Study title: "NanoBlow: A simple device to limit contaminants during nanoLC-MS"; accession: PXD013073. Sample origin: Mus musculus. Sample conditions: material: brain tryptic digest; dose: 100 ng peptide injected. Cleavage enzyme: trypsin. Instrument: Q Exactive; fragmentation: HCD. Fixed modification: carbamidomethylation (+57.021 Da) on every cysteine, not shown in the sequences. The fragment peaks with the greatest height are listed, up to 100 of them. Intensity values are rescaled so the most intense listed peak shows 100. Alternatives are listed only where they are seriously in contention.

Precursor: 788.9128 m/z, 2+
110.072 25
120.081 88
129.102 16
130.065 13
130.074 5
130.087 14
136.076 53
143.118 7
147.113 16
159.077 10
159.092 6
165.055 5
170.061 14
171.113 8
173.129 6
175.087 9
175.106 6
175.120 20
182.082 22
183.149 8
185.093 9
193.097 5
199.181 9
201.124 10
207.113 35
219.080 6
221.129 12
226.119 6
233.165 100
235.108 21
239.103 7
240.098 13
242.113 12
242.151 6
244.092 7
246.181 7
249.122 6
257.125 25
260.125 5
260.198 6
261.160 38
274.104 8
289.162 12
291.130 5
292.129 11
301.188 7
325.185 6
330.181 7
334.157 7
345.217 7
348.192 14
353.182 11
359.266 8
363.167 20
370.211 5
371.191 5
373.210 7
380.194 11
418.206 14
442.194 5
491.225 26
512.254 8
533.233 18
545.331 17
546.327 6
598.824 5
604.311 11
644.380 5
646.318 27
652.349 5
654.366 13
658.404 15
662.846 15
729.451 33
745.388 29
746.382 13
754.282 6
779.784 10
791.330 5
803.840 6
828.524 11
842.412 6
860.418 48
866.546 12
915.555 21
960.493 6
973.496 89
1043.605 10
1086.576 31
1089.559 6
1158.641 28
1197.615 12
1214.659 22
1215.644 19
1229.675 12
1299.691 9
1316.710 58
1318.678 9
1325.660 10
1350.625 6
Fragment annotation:
973.496  y8
136.076  immonium Y
860.418  y7
207.113  a2
1086.576  y9
745.388  y6
646.318  y5
491.225  b4
235.108  b2
363.167  b3
175.120  y1
533.233  y4
662.846  y11-H2O²⁺
418.206  y3
1197.615  y10-NH3
289.162  y2
604.311  b5
1325.660  y11-NH3
842.412  y7-H2O
598.824  y10-H2O²⁺
370.211  internal QQI
Leading candidate: AYQQILDVLDENR (prob. 0.99)
Modified residues: none
Formula: C68H109N19O24
Monoisotopic mass: 1575.7893 Da
Share of listed intensity explained: 32%
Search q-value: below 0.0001
Protein: Mitochondrial fission factor (Mff, Q6PCP5)
Location: 187-199
Measured neutral mass: 1575.811 Da
Residues whose order the peaks leave open: A1-Y2
Probably co-isolated: FISADQSVALGELVK/2 at m/z 788.92, with y1 147.113, y2 246.181, b2 261.160, b3 348.192, y3 359.266, y5 545.331, y7 729.451, y8 828.524, y9 915.555, b11 1089.559, y11 1158.641, y12 1229.675, y13 1316.710